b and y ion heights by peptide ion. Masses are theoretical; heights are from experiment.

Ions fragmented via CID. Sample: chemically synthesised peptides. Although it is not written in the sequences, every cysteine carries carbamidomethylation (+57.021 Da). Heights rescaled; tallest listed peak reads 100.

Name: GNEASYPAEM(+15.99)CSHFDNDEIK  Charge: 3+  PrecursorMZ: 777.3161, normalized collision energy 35
854.851: 100 y14++ | 979.898: 58 y16++ | 1015.417: 35 y17++ | 936.382: 33 y15++ | 1079.938: 9 y18++ |
622.247: 8 b6 | 372.151: 3 b4 | 301.114: 2 b3 | 459.183: 2 b5 | 856.819: 2 b15++ |
806.324: 1 y13++ | 706.284: 1 y11++ | 1035.876: 1 b18++ | 733.336: 1 y6 | 632.767: 1 y10++ |
971.354: 1 b17++ | 1017.464: 1 y8 | 260.197: 1 y2 | 618.309: 1 y5 | 719.299: 1 b7 |
389.239: 1 y3 | 799.306: 1 b14++ | 509.235: 1 y8++ | 919.379: 1 b9 | 504.266: 1 y4 |
880.405: 1 y7 | 1450.536: 1 b13 | 1313.477: 1 b12 | 790.337: 1 b8 | 770.806: 1 y12++ |
1104.496: 1 y9 | 1226.445: 1 b11 | 1264.526: 1 y10 | 725.772: 1 b13++ | 1411.562: 1 y11 |
367.172: 1 y6++

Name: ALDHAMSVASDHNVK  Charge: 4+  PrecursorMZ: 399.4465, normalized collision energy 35
478.743: 100 y9++ | 385.693: 81 y7++ | 185.128: 54 b2 | 306.659: 33 y5++ | 435.227: 30 y8++ |
579.782: 26 y11++ | 432.544: 22 y12+++ | 544.264: 19 y10++ | 350.175: 18 y6++ | 249.145: 17 y4++ |
320.150: 13 b6++ | 699.342: 12 y6 | 363.178: 11 y10+++ | 363.666: 11 b7++ | 497.283: 9 y4 |
147.113: 7 y1 | 437.214: 7 b4 | 290.487: 7 y8+++ | 639.292: 7 b6 | 726.324: 7 b7 |
360.224: 6 y3 | 770.379: 6 y7 | 448.718: 5 b9++ | 319.498: 5 y9+++ | 413.200: 5 b8++ |
549.748: 5 b11++ | 254.629: 4 b5++ | 612.310: 3 y5 | 300.155: 3 b3 | 492.234: 2 b10++ |
257.465: 2 y7+++ | 483.558: 2 b14+++ | 219.111: 2 b4++ | 825.392: 2 b8 | 648.312: 2 y12++ |
246.181: 2 y2 | 705.825: 2 y13++ | 450.535: 1 b13+++ | 412.521: 1 b12+++ | 166.433: 1 y4+++ |
869.448: 1 y8 | 956.480: 1 y9 | 762.367: 1 y14++ | 896.429: 1 b9

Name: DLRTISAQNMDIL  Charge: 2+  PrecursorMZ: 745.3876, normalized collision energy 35
679.840: 100 b12++ | 631.332: 26 y11++ | 1004.508: 25 y9 | 385.219: 24 b3 | 500.265: 16 b9++ |
623.298: 15 b11++ | 1105.556: 11 y10 | 486.267: 9 b4 | 565.785: 8 b10++ | 686.383: 7 b6 |
687.874: 7 y12++ | 443.243: 5 b8++ | 245.186: 3 y2 | 885.479: 3 b8 | 379.214: 3 b7++ |
229.118: 3 b2 | 1261.657: 3 y11 | 891.424: 2 y8 | 1358.673: 2 b12 | 1130.562: 2 b10 |
804.392: 2 y7 | 1245.589: 1 b11 | 360.213: 1 y3 | 491.253: 1 y4 | 999.522: 1 b9 |
757.420: 1 b7 | 1374.741: 1 y12